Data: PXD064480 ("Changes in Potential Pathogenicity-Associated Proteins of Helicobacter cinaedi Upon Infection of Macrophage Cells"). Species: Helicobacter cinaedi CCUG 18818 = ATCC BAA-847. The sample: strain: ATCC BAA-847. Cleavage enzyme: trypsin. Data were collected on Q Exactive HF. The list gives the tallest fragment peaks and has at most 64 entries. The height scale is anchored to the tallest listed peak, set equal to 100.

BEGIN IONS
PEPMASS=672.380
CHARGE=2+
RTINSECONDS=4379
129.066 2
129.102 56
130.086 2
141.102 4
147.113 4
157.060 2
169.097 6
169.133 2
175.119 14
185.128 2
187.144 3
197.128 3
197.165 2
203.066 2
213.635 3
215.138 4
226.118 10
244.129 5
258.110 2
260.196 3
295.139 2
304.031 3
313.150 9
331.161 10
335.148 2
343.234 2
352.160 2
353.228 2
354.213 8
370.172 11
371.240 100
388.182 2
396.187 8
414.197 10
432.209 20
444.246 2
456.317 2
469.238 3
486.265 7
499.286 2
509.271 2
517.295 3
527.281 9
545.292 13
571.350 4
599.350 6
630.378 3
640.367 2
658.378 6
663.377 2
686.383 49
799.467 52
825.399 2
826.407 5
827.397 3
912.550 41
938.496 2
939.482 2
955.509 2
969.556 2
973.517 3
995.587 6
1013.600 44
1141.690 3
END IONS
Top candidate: SDKTLISIDPVR
Reliability: high
Runners-up: -
Molecular formula: C58H102N16O20 | Protein: Biotin sulfoxide reductase (bisC, A0AAI8MPH3) | Measured neutral mass: 1342.745 Da
Assignments: 169.133 int. PV-CO, 175.119 y1, 187.144 int. TL-CO, 197.128 int. PV, 203.066 b2, 215.138 int. TL, 244.129 int. DK, 313.150 b3-H2O, 331.161 b3, 343.234 int. KTL, 353.228 y3-H2O, 354.213 y3-NH3, 371.240 y3, 414.197 b4-H2O, 432.209 b4, 456.317 int. KTLI, 469.238 y4-NH3, 486.265 y4, 517.295 a5, 527.281 b5-H2O, 545.292 b5, 571.350 y10^2, 599.350 y5, 630.378 a6, 640.367 b6-H2O, 658.378 b6, 663.377 parent-H2O^2, 686.383 y6, 799.467 y7, 912.550 y8, 955.509 b9-H2O, 973.517 b9, 995.587 y9-H2O, 1013.600 y9, 1141.690 y10